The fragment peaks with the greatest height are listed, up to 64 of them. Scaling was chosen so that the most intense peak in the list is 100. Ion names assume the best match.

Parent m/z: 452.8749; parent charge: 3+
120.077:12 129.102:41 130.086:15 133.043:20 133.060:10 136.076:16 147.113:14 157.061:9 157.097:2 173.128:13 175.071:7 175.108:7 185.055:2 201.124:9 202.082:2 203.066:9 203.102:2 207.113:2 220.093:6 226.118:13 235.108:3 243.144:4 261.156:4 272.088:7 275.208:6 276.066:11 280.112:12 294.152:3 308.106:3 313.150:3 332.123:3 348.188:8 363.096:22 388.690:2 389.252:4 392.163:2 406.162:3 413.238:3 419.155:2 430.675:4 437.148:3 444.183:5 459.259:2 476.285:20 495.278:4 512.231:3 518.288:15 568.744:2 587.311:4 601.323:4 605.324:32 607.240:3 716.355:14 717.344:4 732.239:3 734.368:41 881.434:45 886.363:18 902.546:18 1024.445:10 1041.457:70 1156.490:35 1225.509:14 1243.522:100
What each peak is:
129.102  y1-H2O
130.086  y1-NH3
133.043  imm C(cam)
147.113  y1
173.128  a2
175.071  internal SD-CO
185.055  internal SD-H2O
201.124  b2
202.082  internal SN
203.066  internal SD
243.144  internal NK
275.208  y2
276.066  internal DC(cam)
280.112  internal C(cam)F-CO
308.106  internal C(cam)F
363.096  internal SDC(cam)
389.252  y3
406.162  internal FEE
437.148  internal C(cam)FE
459.259  y4-NH3
476.285  y4
512.231  y8-H2O(2+)
587.311  y5-H2O
605.324  y5
716.355  y6-H2O
717.344  y6-NH3
734.368  y6
881.434  y7
1024.445  y8-NH3
1041.457  y8
1156.490  y9
1225.509  y10-H2O
1243.522  y10
Best hit: ISDC(cam)FEESNKK, 99%
Modified residues: carbamidomethylation on C4 | Chemical formula: C56H89N15O22S | Mass error: +0.1 ppm | Bond coverage: 10 of 10 | Measured neutral mass: 1355.603 Da

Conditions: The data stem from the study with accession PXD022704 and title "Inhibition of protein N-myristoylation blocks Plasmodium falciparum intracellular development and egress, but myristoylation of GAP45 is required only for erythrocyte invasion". The sample was taken from Plasmodium falciparum 3D7. Conditions of this sample: strain: 3D7; material: schizont-stage parasites (saponin-lysed infected erythrocytes); treatment: vehicle (DMSO); time: 11 hours labelling, 34 to 45 hours post-invasion; medium: RPMI 1640 with Albumax II; extract: YnMyr-labelled proteins, neutravidin enriched. Proteins were proteolysed with trypsin. The instrument in this experiment was Q Exactive.